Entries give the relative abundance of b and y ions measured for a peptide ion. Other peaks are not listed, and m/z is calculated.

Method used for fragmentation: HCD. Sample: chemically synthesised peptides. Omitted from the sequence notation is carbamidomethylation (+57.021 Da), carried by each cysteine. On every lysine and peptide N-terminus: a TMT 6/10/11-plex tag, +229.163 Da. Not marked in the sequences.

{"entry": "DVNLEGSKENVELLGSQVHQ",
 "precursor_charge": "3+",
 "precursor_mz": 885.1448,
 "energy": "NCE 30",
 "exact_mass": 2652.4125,
 "peaks": [[147.076,18,"y1"],[284.135,100,"y2"],[345.197,27,"b1"],[383.204,9,"y3"],[558.308,9,"b3"],[651.377,9,"b8++"],[655.316,9,"y6"],[715.898,18,"b9++"],[768.400,9,"y7"],[772.920,27,"b10++"],[800.435,18,"b5"],[822.454,27,"b11++"],[886.975,100,"b12++"],[943.517,82,"b13++"],[1000.059,64,"b14++"],[1028.570,27,"b15++"],[1072.086,27,"b16++"],[1136.115,73,"b17++"],[1185.650,55,"b18++"]]}

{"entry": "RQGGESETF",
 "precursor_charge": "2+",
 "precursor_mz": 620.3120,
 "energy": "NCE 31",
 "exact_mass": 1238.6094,
 "peaks": [[166.086,22,"y1"],[267.134,34,"y2"],[314.690,2,"b4++"],[379.211,25,"b5++"],[386.271,6,"b1"],[422.727,14,"b6++"],[487.249,100,"b7++"],[514.330,3,"b2"],[537.773,75,"b8++"],[571.351,2,"b3"],[628.373,2,"b4"],[757.415,8,"b5"],[844.447,6,"b6"],[854.353,1,"y8"],[973.490,35,"b7"],[1074.538,8,"b8"]]}

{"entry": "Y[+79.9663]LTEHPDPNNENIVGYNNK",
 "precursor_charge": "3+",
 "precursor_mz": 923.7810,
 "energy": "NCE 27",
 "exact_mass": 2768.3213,
 "peaks": [[376.276,11,"y1"],[477.220,16,"b5++"],[490.319,7,"y2"],[583.260,100,"b7++"],[604.362,22,"y3"],[687.332,6,"b3"],[688.808,12,"b9++"],[745.829,24,"b10++"],[767.425,12,"y4"],[802.915,54,"y12++"],[810.351,23,"b11++"],[816.374,9,"b4"],[824.446,76,"y5"],[867.372,44,"b12++"],[908.955,69,"y14++"],[953.433,54,"b5"],[973.448,73,"b14++"],[977.484,9,"y15++"],[1001.959,19,"b15++"],[1036.599,11,"y7"],[1083.491,6,"b16++"],[1150.642,13,"y8"],[1165.513,37,"b7"],[1604.823,18,"y12"]]}

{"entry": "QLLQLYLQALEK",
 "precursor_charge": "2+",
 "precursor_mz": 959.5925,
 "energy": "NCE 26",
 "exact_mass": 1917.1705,
 "peaks": [[358.229,62,"b1"],[376.276,100,"y1"],[471.313,61,"b2"],[505.318,38,"y2"],[584.397,88,"b3"],[618.402,45,"y3"],[689.440,56,"y4"],[712.456,56,"b4"],[817.498,60,"y5"],[825.540,89,"b5"],[930.582,56,"y6"],[988.603,67,"b6"],[1093.646,81,"y7"],[1101.687,59,"b7"],[1206.729,50,"y8"],[1229.745,32,"b8"],[1334.788,88,"y9"],[1413.867,25,"b10"],[1447.872,45,"y10"],[1542.909,39,"b11"],[1560.956,30,"y11"]]}

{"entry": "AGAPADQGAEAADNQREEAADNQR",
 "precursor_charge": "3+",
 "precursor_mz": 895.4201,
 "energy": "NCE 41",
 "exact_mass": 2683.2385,
 "peaks": [[175.119,39,"y1"],[301.207,24,"b1"],[303.178,9,"y2"],[358.229,49,"b2"],[417.220,100,"y3"],[429.266,89,"b3"],[526.319,4,"b4"],[532.247,9,"y4"],[544.758,3,"y9++"],[597.356,25,"b5"],[603.284,9,"y5"],[608.787,4,"y10++"],[665.808,48,"y11++"],[674.322,24,"y6"],[712.383,53,"b6"],[723.322,4,"y12++"],[758.840,2,"y13++"],[794.359,13,"y14++"],[803.364,15,"y7"],[840.441,9,"b7"],[858.880,2,"y15++"],[876.927,1,"b16++"],[894.399,3,"y16++"],[922.910,4,"y17++"],[932.407,17,"y8"],[941.448,1,"b17++"],[968.500,7,"b9"],[986.939,18,"y18++"],[1005.969,4,"b18++"],[1041.488,2,"b19++"],[1044.452,3,"y19++"],[1077.006,1,"b20++"],[1079.971,2,"y20++"],[1097.542,8,"b10"],[1128.497,12,"y21++"],[1134.520,8,"b21++"],[1164.016,1,"y22++"],[1168.580,3,"b11"],[1191.541,2,"b22++"],[1192.526,4,"y23++"],[1239.617,1,"b12"],[1255.571,4,"b23++"],[1330.609,3,"y11"],[1354.644,5,"b13"]]}

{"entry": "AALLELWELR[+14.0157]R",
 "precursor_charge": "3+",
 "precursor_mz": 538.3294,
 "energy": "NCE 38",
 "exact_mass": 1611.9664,
 "peaks": [[173.121,2,"y2++"],[175.119,70,"y1"],[229.664,32,"y3++"],[294.185,5,"y4++"],[301.207,13,"b1"],[345.236,4,"y2"],[372.244,31,"b2"],[387.224,14,"y5++"],[443.767,66,"y6++"],[458.320,9,"y3"],[485.328,81,"b3"],[508.288,6,"y7++"],[564.830,5,"y8++"],[587.362,9,"y4"],[598.413,57,"b4"],[621.372,6,"y9++"],[656.890,12,"y10++"],[719.935,22,"b10++"],[727.455,100,"b5"],[773.442,10,"y5"],[840.539,31,"b6"],[886.526,4,"y6"],[1015.568,3,"y7"],[1026.619,4,"b7"],[1128.652,2,"y8"],[1155.661,7,"b8"],[1268.745,2,"b9"]]}

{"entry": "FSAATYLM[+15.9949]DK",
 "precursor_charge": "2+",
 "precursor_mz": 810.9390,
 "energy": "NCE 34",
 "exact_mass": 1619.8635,
 "peaks": [[376.276,100,"y1"],[377.239,35,"b1"],[464.271,23,"b2"],[491.303,15,"y2"],[535.308,24,"b3"],[606.345,25,"b4"],[638.338,5,"y3"],[707.393,22,"b5"],[751.422,5,"y4"],[870.456,14,"b6"],[914.485,3,"y5"],[983.540,11,"b7"],[1015.533,3,"y6"],[1086.570,2,"y7"],[1157.607,1,"y8"],[1244.639,3,"y9"],[1245.602,5,"b9"]]}

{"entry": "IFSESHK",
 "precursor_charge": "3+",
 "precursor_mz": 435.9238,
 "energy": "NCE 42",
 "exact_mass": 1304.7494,
 "peaks": [[257.171,38,"y2++"],[300.687,8,"y3++"],[343.254,52,"b1"],[376.276,100,"y1"],[408.724,2,"y5++"],[482.258,1,"y6++"],[490.323,35,"b2"],[513.335,17,"y2"],[577.355,26,"b3"],[600.367,9,"y3"],[706.397,16,"b4"],[729.409,1,"y4"],[793.429,6,"b5"],[816.441,1,"y5"]]}